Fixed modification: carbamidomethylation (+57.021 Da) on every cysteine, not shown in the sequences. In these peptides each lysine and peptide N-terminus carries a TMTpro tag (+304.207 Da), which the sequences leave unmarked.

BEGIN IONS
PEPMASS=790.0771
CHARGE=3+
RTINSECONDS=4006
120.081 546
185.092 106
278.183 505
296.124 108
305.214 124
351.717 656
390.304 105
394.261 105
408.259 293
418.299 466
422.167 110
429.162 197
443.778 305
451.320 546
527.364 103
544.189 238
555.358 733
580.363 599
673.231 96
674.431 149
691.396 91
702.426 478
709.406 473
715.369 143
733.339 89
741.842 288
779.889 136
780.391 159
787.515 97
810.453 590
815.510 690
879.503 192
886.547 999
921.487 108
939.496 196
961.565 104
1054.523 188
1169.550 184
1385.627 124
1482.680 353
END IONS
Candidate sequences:
1. LHFLAPSEDDETEEK, 99%
Chemical formula: C92[13C]14H164N20[15N]4O36; Calculated mass: 2367.2091 Da; Matched intensity: 94%; Bond coverage: 13 of 14; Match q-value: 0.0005; Taxon: Mus musculus; Neutral mass: 2367.209 Da; Residues whose order the peaks leave open: S7-E8
Peak annotations:
y1 451.320
y2 580.363
y3 709.406
y4 810.453
y5 939.496
y6 1054.523
y7 1169.550
y9 1385.627
y10 1482.680
y10^2 741.842
b1 418.299
b2 555.358
b2^2 278.183
b3 702.426
b3^2 351.717
b4 815.510
b4^2 408.259
b5 886.547
b5^2 443.778
b10^2 715.369
b11^2 779.889
y3-18 691.396
y5-18 921.487
a1 390.304
a2 527.364
a3 674.431
a4 787.515
int. PS 185.092
int. PSED 429.162
int. PSEDD 544.189
int. PSEDDE 673.231
Imm-F 120.081
whole tag 305.214
b11^2 M+1 780.391

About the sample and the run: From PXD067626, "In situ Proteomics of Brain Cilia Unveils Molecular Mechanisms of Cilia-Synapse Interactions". Species of origin: Mus musculus. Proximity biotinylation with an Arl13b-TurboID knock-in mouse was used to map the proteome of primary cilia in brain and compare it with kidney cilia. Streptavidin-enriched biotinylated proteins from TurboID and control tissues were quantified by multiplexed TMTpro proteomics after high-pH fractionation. The protein sample was treated with trypsin for digestion. Fragmentation method: HCD.